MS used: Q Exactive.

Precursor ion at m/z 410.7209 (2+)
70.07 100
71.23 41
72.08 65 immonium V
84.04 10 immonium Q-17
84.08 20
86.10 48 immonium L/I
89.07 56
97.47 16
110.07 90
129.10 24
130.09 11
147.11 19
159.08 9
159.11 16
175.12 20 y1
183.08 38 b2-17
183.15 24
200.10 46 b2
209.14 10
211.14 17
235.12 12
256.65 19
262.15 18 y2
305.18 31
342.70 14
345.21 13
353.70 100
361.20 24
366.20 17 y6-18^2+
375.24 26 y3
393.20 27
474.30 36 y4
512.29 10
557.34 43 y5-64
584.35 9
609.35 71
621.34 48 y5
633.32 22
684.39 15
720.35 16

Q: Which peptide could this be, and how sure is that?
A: AQM[+15.9949]VLSR
Estimated confidence: very high
Next best: nothing close

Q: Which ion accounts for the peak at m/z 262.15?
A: The ion y2 accounts for m/z 262.15: the last 2 residues (SR), charge 1+.

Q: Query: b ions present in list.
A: b2.

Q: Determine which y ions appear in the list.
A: y1, y2, y3, y4 and y5.